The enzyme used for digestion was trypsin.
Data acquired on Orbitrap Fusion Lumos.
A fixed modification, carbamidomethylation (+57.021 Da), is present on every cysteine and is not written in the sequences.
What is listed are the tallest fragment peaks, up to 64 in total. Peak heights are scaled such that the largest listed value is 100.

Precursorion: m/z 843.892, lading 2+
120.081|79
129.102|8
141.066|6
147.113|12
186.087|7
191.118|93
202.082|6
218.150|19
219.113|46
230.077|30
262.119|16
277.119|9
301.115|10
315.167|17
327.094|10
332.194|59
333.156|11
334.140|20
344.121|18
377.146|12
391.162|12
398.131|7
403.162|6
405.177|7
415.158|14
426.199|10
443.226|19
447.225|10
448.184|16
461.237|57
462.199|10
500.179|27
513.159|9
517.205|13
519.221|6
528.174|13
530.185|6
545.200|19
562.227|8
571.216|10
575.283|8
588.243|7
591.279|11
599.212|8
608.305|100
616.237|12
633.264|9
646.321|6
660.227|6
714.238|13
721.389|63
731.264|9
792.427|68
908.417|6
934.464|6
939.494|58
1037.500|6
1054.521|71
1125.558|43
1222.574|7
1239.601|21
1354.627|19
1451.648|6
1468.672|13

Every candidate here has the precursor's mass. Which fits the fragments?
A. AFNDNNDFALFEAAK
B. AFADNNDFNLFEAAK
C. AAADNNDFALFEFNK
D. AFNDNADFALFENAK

Option: D; peptide: AFNDNADFALFENAK.

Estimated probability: 0.99
Annotation: 120.081 imm(F), 129.102 y1-H2O+, 147.113 y1+, 186.087 int(NA), 191.118 a2+, 202.082 int(ND-CO), 218.150 y2+, 219.113 b2+, 230.077 int(ND), 262.119 int(FN), 277.119 int(FE), 301.115 int(DNA), 315.167 y3-NH3+, 332.194 y3+, 333.156 b3+, 334.140 int(ADF), 344.121 int(NDN), 377.146 int(FND), 391.162 int(FEN), 405.177 int(ADFA), 415.158 int(NDNA), 443.226 y4-H2O+, 447.225 int(DFAL), 448.184 b4+, 461.237 y4+, 462.199 int(FENA), 545.200 b5-NH3+, 562.227 b5+, 591.279 y5-NH3+, 608.305 y5+, 616.237 b6-NH3+, 633.264 b6+, 721.389 y6+, 731.264 b7-NH3+, 792.427 y7+, 939.494 y8+, 1037.500 y9-NH3+, 1054.521 y9+, 1125.558 y10+, 1222.574 y11-NH3+, 1239.601 y11+, 1354.627 y12+, 1468.672 y13+